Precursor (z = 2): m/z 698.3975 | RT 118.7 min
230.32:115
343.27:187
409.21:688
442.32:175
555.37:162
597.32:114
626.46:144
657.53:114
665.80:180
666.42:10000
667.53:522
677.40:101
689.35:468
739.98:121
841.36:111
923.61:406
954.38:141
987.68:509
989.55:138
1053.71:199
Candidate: [TMT6plex]-LVLAM[Oxidation]VDFSR
Conf.: probable, 90%
Modifications: a TMT 6/10/11-plex tag on the N-terminus and oxidation on M5 | Elemental formula: C60[13C]4H107N14[15N]O17S | Precursor error: +0.7 ppm | Backbone bonds with an ion: 5 of 9 | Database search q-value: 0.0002 | Protein: protein disulfide-isomerase (PAPYR_2003, A0ABQ8UVN5) | Position in protein: 248-257 | Taxon: Paratrimastix pyriformis | Neutral mass: 1394.780 Da | Order not fixed by the main ion series: M5-D7, F8-R10
Peak annotations:
409.21  y3
987.68  b7
689.35  p-H2O++
343.27  b1
442.32  b2
555.37  b3
626.46  b4

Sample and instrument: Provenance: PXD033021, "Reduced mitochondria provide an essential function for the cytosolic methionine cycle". The biological material was derived from Paratrimastix pyriformis. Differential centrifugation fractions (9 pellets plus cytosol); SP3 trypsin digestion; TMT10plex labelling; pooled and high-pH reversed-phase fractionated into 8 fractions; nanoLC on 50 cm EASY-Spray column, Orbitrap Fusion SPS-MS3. Conditions of this sample: material: cells; tmt channels: differential centrifugation subcellular fractions (LOPIT). Proteolytic enzyme: trypsin. For these measurements the instrument was Orbitrap Fusion and fragmentation was done by CID. The fragment scans are low resolution (about ±0.5 m/z).